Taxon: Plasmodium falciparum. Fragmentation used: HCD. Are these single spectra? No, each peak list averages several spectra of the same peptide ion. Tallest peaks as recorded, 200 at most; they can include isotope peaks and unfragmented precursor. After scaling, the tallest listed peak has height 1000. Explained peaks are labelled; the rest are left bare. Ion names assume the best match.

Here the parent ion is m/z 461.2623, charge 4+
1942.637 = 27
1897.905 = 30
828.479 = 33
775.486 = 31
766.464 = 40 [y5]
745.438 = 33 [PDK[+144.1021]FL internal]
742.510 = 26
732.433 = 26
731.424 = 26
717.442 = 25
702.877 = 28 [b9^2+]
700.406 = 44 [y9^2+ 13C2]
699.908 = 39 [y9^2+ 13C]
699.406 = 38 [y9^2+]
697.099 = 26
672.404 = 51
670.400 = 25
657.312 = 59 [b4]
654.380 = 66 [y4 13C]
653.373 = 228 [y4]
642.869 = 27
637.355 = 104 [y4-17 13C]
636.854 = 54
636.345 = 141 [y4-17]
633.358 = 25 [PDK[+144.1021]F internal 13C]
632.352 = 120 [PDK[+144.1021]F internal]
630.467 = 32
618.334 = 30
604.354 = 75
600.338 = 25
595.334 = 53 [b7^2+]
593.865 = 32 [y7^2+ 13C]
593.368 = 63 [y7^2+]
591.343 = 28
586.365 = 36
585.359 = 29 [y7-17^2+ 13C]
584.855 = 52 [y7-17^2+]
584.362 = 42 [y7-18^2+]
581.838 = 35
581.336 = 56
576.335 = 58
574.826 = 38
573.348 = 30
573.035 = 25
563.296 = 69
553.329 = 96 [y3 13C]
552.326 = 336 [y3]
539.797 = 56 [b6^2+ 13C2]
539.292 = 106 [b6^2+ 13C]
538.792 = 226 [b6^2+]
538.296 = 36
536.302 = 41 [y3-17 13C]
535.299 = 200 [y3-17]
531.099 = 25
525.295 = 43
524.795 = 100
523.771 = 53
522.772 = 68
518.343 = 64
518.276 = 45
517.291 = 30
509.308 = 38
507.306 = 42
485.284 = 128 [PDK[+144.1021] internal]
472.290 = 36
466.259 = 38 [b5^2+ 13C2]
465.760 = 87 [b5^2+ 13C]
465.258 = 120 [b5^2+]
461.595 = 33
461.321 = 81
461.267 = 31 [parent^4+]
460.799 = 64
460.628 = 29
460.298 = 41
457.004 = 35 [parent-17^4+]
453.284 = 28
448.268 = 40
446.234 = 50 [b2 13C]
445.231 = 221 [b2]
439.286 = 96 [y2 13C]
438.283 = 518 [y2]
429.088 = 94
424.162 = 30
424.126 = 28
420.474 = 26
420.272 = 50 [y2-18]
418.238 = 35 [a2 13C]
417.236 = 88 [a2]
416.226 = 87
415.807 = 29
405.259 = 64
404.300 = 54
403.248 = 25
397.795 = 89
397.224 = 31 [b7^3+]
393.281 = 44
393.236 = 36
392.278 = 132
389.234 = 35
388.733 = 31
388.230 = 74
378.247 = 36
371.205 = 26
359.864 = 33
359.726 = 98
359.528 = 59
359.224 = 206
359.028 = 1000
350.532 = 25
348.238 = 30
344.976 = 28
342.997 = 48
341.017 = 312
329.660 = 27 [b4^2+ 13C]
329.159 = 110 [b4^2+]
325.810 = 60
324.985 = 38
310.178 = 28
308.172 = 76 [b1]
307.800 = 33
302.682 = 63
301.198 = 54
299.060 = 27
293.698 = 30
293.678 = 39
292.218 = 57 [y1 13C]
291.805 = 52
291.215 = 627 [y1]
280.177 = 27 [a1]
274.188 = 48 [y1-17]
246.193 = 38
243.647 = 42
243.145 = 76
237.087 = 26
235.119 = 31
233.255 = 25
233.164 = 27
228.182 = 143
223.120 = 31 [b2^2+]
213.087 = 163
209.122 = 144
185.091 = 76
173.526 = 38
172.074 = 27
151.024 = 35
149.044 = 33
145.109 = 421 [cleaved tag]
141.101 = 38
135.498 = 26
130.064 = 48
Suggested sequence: [+144.1021]-YHPDK[+144.1021]FLTNFK[+144.1021] (99%)
Modifications: an iTRAQ 4-plex tag on the N-terminus, an iTRAQ 4-plex tag on K5 and an iTRAQ 4-plex tag on K11
Chemical formula: C80[13C]9H132N19[15N]3O20
Cleavages seen: 9 of 10